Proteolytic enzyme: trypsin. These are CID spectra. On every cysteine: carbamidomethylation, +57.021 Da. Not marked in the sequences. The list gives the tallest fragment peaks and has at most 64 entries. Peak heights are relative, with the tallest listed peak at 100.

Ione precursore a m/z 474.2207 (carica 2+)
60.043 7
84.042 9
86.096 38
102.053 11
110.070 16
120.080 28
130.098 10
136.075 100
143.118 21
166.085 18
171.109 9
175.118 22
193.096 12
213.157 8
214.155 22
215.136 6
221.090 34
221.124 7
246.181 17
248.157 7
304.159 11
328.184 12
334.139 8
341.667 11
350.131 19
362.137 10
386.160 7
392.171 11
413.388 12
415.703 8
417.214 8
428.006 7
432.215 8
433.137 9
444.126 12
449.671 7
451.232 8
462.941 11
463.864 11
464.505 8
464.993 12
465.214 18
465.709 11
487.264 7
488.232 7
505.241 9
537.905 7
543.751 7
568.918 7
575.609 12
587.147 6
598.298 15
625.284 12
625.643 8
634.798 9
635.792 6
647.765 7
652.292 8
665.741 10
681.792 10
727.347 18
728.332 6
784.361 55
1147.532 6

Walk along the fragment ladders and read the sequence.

The uncharged mass of the precursor at m/z 474.2207 (2+) is 946.427 Da.

Series: y; read from: C-terminus; start: water plus a proton (19.018):
y1 175.118: +156.100 = R
y2 304.159: +129.041 = E
y3 451.232: +147.073 = F
y4 598.298: +147.066 = F
y5 727.347: +129.049 = E
y6 784.361: +57.014 = G
From the last y ion up to MH+: 163.07 = Y

From the N-terminus, the b series, with one proton (1.007) as its origin:
b2 221.090: +220.083 = tentatively G + Y, order unknown
b3 350.131: +129.041 = E

The peptide matched here is YGEFFER; its mass is calculated as 946.418 Da.

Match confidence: secure, 99%
Fragment annotation: {"y1": 175.118, "y2": 304.159, "y3": 451.232, "y4": 598.298, "y5": 727.347, "y6": 784.361, "b2": 221.090, "b3": 350.131, "a2": 193.096, "precursor-H2O^2": 465.214, "precursor-NH3^2": 465.709, "internal-GEF": 334.139, "imm. F": 120.080, "imm. Y": 136.075}